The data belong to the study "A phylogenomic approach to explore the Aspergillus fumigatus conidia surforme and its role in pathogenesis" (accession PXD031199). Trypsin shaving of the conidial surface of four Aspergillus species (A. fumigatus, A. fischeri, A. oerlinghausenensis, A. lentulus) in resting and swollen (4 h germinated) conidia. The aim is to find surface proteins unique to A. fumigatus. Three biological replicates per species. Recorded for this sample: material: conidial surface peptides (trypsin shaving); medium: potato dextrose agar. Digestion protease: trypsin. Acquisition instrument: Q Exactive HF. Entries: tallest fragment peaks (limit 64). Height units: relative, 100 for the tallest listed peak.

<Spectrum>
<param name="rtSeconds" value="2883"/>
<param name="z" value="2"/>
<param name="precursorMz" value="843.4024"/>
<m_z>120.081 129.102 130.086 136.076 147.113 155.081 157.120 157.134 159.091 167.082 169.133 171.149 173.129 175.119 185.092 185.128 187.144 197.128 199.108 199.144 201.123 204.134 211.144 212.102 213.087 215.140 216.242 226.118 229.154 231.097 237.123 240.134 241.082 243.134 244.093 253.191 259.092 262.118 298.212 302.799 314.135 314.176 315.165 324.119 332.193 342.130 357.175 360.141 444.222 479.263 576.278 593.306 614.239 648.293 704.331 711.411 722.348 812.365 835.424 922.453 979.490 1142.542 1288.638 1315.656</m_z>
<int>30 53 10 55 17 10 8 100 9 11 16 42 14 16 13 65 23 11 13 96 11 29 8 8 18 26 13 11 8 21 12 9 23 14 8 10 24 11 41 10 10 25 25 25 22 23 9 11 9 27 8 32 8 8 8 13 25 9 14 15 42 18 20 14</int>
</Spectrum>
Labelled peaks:
147.113,y1 +K
204.134,y2 +G
332.193,y3 +Q
479.263,y4 +F
593.306,y5 +N
722.348,y6 +E
835.424,y7 +L
922.453,y8 +S
979.490,y9 +G
1142.542,y10 +Y
185.128,b2 +AI
314.176,b3 +E
129.102,y1-H2O
130.086,y1-NH3
315.165,y3-NH3
576.278,y5-NH3
704.331,y6-H2O
157.134,a2
173.129,internal-SL-CO
201.123,internal-SL
213.087,internal-ET-H2O
215.140,internal-IE-CO
231.097,internal-ET
241.082,internal-EE-H2O
243.134,internal-IE
244.093,internal-EN
259.092,internal-EE
262.118,internal-NF
342.130,internal-EET-H2O
357.175,internal-LEN
360.141,internal-EET
120.081,F immonium
136.076,Y immonium
Proposed peptide: AIEETYGSLENFQGK
Confidence in the match: 99%
Chemical formula: C74H112N18O27
Monoisotopic mass: 1684.7944 Da
Error: -2.5 ppm
Share of listed intensity explained: 62%
Bond coverage: 12 of 14
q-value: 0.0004
Protein: Superoxide dismutase (NFIA_104620, A1CWH2)